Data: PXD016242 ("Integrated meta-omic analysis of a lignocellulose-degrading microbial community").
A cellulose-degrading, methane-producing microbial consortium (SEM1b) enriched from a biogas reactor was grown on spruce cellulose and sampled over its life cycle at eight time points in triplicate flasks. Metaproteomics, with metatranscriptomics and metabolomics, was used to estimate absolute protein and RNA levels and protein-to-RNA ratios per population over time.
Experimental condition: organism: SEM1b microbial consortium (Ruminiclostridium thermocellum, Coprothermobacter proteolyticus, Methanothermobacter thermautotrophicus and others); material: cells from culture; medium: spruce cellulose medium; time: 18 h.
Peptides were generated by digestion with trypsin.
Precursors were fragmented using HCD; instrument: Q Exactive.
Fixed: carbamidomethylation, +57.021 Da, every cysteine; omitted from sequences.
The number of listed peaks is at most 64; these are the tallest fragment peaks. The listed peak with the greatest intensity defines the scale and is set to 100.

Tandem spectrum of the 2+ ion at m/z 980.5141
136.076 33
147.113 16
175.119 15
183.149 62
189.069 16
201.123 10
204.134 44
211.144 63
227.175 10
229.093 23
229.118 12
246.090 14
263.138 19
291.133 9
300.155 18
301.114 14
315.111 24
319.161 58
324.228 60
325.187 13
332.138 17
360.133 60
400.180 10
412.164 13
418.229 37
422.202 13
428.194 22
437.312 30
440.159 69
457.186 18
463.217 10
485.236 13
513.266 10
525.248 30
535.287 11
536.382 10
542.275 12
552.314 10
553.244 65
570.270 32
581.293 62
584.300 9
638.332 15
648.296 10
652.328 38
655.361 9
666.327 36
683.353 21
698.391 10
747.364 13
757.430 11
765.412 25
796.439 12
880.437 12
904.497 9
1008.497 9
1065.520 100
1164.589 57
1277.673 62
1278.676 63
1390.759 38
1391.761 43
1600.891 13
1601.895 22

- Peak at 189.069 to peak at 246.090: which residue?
  Here the gap is 57.021, a match for glycine (G) with its residue mass of 57.021.

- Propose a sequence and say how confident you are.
  MGGNPIILVGQDLAYVDGK - 99%

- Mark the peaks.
  136.076,imm. Y
147.113,y1
183.149,int(PI-CO)
189.069,b2
201.123,int(DL-CO)
204.134,y2
211.144,int(PI)
227.175,int(II)
229.093,int(GGN)
229.118,int(DL)
246.090,b3
263.138,int(YV)
300.155,int(DLA)
301.114,int(GQD)
319.161,y3
324.228,int(PII)
325.187,int(NPI)
332.138,a4
360.133,b4
400.180,int(VGQD)
418.229,y4
437.312,int(PIIL)
440.159,b5-NH3
457.186,b5
463.217,int(DLAY)
536.382,int(PIILV)
542.275,a6
553.244,b6-NH3
570.270,b6
581.293,y5
652.328,y6
655.361,a7
666.327,b7-NH3
683.353,b7
765.412,y7
796.439,b8
880.437,y8
1008.497,y9
1065.520,y10
1164.589,y11
1277.673,y12
1278.676,y12 M+1
1390.759,y13
1391.761,y13 M+1
1600.891,y15
1601.895,y15 M+1

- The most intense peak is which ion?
  The peak at m/z 1065.520 is y10: the last 10 residues (GQDLAYVDGK), charge 1+.

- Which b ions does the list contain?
  b2, b3, b4, b5, b6, b7 and b8.